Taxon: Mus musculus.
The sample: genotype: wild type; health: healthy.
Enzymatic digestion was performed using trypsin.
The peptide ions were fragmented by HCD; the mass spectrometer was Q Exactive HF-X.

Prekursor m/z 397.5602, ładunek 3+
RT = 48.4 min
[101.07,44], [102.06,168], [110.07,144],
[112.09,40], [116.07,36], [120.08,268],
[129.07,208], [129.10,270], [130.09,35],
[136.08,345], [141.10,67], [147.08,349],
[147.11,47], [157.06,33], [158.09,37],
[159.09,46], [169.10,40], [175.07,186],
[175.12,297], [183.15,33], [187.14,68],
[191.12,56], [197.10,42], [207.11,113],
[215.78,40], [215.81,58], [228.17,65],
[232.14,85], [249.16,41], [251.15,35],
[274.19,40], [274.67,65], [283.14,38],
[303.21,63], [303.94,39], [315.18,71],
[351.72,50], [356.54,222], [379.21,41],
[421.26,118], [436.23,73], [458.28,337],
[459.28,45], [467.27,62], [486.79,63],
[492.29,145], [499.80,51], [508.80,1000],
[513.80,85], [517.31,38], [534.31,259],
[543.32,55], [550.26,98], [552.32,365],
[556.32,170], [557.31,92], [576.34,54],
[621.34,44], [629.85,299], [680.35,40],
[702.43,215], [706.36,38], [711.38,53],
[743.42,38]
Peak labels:
175.12,y1
274.19,y2
421.26,y3
492.29,y4
702.43,y6
351.72,y6++
458.28,y8++
508.80,y9++
552.32,y10++
175.07,b2
158.09,y1-NH3
499.80,y9-H2O++
543.32,y10-H2O++
157.06,b2-H2O
147.08,a2
315.18,internal TGR
112.09,imm. R-NH3
120.08,imm. F
Potential peptides:
1. SSTGRPIAFVR, probability 99%
PTMs: none
Theoretical neutral mass: 1189.6568 Da
Intensity explained: 47%
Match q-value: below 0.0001
Protein: SRA stem-loop-interacting RNA-binding protein, mitochondrial (Slirp, Q9D8T7)
Residues: 14-24
Species: Mus musculus
Observed mass: 1189.659 Da
Order not fixed by the main ion series: G4-R5, P6-I7